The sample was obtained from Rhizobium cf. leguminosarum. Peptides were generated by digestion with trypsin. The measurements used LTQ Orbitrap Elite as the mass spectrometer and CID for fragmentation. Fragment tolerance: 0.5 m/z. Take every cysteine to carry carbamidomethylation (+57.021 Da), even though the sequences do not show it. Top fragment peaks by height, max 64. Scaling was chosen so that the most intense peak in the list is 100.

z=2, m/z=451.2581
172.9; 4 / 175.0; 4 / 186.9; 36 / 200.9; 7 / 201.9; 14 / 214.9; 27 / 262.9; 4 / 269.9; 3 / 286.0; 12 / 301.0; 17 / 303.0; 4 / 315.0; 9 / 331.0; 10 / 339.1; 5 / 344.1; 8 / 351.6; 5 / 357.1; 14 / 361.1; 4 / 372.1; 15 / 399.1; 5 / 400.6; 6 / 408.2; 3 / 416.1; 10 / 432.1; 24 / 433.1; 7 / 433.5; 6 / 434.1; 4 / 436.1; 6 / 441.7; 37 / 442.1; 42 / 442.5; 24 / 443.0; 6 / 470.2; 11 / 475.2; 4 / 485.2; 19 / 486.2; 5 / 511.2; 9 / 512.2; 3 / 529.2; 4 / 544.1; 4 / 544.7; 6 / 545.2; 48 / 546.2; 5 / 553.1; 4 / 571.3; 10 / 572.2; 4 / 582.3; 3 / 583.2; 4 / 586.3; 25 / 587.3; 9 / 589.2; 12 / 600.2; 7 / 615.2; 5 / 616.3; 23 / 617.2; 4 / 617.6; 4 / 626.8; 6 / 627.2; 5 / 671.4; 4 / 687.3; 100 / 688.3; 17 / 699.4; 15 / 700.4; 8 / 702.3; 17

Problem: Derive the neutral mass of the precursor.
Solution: The expression (m/z − 1.00728) × 2 evaluates to 900.502 Da.

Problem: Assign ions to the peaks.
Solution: 175.0 y1; 186.9 a2; 214.9 b2; 286.0 b3; 303.0 y2; 339.1 b4-H2O; 344.1 y6^2+; 357.1 b4; 432.1 y3; 433.1 y3 iso1; 442.1 parent-H2O^2+; 470.2 b5; 545.2 y4; 546.2 y4 iso1; 571.3 a6; 616.3 y5; 617.2 y5 iso1; 687.3 y6; 688.3 y6 iso1

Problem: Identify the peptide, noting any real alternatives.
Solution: TLAAIEQR
Match confidence: almost certain

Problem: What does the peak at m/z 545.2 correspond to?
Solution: The peak at m/z 545.2 belongs to y4, i.e. the last 4 residues (IEQR), charge 1+.

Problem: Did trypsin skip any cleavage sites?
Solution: Zero.